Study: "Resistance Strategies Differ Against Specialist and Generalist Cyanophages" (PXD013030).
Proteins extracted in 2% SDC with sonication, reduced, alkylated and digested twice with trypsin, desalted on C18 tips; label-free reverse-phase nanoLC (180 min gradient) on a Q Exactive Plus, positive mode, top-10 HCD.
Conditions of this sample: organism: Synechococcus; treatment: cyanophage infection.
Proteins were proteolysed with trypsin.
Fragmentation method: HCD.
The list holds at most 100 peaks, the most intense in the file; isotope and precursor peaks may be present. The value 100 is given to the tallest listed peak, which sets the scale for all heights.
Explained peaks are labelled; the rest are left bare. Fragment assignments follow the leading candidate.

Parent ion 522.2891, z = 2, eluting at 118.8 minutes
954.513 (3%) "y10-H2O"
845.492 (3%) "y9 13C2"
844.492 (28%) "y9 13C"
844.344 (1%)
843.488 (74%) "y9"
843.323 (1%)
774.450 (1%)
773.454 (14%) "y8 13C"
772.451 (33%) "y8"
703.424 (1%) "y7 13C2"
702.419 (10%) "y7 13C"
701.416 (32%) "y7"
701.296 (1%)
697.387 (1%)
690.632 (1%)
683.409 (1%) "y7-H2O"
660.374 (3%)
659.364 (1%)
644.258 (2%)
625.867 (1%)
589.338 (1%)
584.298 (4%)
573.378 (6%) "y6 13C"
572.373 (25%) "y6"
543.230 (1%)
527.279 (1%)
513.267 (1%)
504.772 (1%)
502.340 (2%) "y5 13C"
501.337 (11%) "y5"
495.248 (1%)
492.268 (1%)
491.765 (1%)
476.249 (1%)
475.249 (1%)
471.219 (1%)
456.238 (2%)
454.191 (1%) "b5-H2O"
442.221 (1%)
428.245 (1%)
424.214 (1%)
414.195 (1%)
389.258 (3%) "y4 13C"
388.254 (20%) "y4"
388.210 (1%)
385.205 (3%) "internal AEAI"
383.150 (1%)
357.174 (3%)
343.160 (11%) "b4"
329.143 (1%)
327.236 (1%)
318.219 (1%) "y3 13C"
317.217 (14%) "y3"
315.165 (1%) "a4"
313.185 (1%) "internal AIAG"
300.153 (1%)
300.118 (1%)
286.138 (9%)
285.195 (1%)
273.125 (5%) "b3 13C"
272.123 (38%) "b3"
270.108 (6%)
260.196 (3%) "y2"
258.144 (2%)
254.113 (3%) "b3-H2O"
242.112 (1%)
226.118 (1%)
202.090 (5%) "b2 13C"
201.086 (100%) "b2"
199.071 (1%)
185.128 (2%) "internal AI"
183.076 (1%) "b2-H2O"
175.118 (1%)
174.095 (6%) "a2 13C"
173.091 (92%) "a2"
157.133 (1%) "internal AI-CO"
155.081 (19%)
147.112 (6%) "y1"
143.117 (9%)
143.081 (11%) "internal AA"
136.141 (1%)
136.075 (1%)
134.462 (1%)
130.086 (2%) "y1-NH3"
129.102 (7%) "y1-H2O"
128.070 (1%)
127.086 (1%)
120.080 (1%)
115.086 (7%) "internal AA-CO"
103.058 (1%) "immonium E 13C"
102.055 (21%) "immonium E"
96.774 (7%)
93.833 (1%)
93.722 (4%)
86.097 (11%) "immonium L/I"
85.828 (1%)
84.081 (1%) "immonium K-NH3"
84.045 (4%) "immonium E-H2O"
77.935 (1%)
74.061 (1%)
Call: AEAAEAIAGLK
How sure: 0.99
Mods: none | Chemical formula: C45H78N12O16 | Bonds covered: 9 of 10 | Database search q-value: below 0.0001 | Residues whose order the peaks leave open: A1-E2